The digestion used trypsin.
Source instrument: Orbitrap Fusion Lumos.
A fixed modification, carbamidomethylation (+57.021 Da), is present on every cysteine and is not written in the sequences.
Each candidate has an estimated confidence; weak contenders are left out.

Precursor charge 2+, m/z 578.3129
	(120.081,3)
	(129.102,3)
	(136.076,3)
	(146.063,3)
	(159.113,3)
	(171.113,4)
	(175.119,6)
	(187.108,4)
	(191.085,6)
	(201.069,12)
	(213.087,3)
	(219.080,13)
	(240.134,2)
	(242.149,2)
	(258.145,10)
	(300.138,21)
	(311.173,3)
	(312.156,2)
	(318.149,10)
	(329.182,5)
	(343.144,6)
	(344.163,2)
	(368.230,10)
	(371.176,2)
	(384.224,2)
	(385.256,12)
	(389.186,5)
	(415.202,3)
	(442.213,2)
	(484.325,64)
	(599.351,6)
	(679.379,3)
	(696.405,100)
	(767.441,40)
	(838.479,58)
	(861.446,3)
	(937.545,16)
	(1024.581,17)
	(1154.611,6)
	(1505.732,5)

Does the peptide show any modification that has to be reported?
No.

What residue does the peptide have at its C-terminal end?
R = arginine.

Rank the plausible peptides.
1. MSVAAPDVPLR (99%)

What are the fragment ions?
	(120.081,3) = n/a
	(129.102,3) = n/a
	(136.076,3) = n/a
	(146.063,3) = n/a
	(159.113,3) = int SV-28
	(171.113,4) = int VA
	(175.119,6) = y1
	(187.108,4) = int SV
	(191.085,6) = a2
	(201.069,12) = b2-18
	(213.087,3) = int PD
	(219.080,13) = b2
	(240.134,2) = int AAP
	(242.149,2) = int VAA
	(258.145,10) = int SVA
	(300.138,21) = b3-18
	(311.173,3) = n/a
	(312.156,2) = int PDV
	(318.149,10) = b3
	(329.182,5) = int SVAA
	(343.144,6) = n/a
	(344.163,2) = n/a
	(368.230,10) = y3-17
	(371.176,2) = b4-18
	(384.224,2) = y7^2
	(385.256,12) = y3
	(389.186,5) = b4
	(415.202,3) = n/a
	(442.213,2) = b5-18
	(484.325,64) = y4
	(599.351,6) = y5
	(679.379,3) = y6-17
	(696.405,100) = y6
	(767.441,40) = y7
	(838.479,58) = y8
	(861.446,3) = n/a
	(937.545,16) = y9
	(1024.581,17) = y10
	(1154.611,6) = n/a
	(1505.732,5) = n/a

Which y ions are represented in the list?
y1, y3, y4, y5, y6, y7, y8, y9 and y10.

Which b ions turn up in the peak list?
b2, b3 and b4.

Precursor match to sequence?
The computed m/z is 578.3132; the error is therefore -0.5 ppm.